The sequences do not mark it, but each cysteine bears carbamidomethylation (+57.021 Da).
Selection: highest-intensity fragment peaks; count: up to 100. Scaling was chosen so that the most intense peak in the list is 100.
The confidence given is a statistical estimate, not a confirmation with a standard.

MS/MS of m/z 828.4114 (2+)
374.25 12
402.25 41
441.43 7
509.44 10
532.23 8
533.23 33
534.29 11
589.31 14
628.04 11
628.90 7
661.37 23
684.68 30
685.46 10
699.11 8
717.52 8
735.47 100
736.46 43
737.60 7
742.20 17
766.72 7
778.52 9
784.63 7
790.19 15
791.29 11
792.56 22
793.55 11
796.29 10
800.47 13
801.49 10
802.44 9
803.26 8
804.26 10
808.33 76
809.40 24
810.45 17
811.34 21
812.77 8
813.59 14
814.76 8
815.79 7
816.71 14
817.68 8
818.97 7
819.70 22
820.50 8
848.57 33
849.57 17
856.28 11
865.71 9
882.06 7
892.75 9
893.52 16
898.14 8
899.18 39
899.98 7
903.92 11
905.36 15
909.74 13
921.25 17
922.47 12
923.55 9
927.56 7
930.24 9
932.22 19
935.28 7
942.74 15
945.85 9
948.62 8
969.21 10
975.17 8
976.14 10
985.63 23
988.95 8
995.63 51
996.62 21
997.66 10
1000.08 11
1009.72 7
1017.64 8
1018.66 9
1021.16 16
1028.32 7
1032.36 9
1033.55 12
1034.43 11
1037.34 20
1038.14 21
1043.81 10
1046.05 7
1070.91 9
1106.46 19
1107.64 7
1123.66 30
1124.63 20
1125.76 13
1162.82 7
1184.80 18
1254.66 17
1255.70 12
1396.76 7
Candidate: [+42.0106]-MDLMQFLPESFKK 99%
PTMs: acetylation on the N-terminus | Theoretical neutral mass: 1654.8099 Da | Precursor mass error: -1.0 ppm | Intensity explained: 44% | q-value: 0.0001 | Organism: Magallana gigas | Observed mass: 1654.808 Da
Fragment annotation: 374.25 -> a3; 402.25 -> b3; 509.44 -> y4; 533.23 -> b4; 534.29 -> b4 iso1; 628.04 -> y10 2+; 661.37 -> b5; 684.68 -> y11 2+; 717.52 -> y6-H2O; 735.47 -> y6; 736.46 -> y6 iso1; 808.33 -> b6; 809.40 -> b6 iso1; 819.70 -> precursor-H2O 2+; 848.57 -> y7; 849.57 -> y7 iso1; 893.52 -> a7; 995.63 -> y8; 996.62 -> y8 iso1; 1018.66 -> b8; 1123.66 -> y9; 1124.63 -> y9 iso1; 1254.66 -> y10; 1255.70 -> y10 iso1

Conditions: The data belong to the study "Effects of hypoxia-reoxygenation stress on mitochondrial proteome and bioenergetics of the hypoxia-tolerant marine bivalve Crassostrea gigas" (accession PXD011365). Biological source: Magallana gigas. Experimental condition: material: gill mitochondria; extract: phosphoprotein-enriched mitochondrial proteins. The protease used was trypsin. Fragments were measured at unit resolution, so match them within 0.5 m/z.